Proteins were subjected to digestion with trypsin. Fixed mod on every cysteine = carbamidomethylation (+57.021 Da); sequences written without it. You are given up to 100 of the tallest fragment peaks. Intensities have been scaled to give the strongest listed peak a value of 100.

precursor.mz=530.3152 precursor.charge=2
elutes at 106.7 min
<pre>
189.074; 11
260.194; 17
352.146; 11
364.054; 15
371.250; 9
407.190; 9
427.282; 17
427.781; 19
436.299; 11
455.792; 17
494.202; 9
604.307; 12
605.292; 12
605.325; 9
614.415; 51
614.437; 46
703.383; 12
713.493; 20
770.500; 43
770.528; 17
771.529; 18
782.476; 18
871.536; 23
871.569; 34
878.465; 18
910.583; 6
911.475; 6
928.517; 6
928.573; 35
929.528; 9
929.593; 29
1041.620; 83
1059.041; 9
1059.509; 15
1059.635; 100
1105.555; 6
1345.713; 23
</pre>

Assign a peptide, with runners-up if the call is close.
MGTGVLQLLK 99%

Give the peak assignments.
260.194 [y2] | 427.282 [y8-18^2] | 455.792 [y9-18^2] | 614.415 [y5] | 713.493 [y6] | 770.500 [y7] | 871.569 [y8] | 910.583 [y9-18] | 928.573 [y9]